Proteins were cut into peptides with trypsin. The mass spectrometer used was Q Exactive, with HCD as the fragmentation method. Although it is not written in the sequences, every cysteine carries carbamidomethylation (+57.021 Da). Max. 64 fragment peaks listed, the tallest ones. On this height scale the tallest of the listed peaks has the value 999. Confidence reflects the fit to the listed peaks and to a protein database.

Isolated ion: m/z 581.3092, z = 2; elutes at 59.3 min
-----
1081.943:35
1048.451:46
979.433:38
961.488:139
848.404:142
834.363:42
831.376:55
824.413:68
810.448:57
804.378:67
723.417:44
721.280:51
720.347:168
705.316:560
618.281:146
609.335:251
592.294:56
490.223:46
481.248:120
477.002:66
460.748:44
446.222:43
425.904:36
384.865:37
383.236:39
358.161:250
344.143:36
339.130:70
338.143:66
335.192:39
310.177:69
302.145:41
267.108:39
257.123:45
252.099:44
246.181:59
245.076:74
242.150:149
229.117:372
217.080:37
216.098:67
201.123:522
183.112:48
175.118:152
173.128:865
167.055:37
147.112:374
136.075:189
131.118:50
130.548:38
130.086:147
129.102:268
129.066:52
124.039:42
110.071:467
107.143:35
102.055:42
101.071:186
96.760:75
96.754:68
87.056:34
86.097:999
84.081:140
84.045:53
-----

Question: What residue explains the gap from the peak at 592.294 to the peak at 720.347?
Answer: Difference 128.053, in line with glutamine (Q) (residue mass 128.059).

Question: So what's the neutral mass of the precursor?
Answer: Result 1160.604 Da; calc: (m/z − 1.00728) × 2.

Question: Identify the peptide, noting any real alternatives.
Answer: SILQQQESTK (prob. 99%)

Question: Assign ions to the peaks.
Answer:
* 86.097 = Imm-L/I
* 173.128 = a(2)
* 201.123 = b(2)
* 147.112 = y(1)
* 129.102 = y(1)-H2O
* 101.071 = Imm-Q
* 720.347 = y(6)
* 242.150 = int LQ
* 130.086 = y(1)-NH3
* 848.404 = y(7)
* 84.081 = Imm-K-NH3
* 961.488 = y(8)
* 481.248 = y(8)^2
* 592.294 = y(5)
* 831.376 = y(7)-NH3
* 84.045 = Imm-E-H2O
* 183.112 = b(2)-H2O
* 257.123 = int QQ
* 446.222 = y(4)-H2O
* 102.055 = Imm-E
* 335.192 = y(3)
* 217.080 = int ES
Another precursor seems to contribute: IDEVSGAAEDR/2 at m/z 581.27, with y(1) 175.118, b(2) 229.117, b(3) 358.161, y(4) 490.223, y(6) 618.281, y(7) 705.316, y(8) 804.378, y(10) 1048.451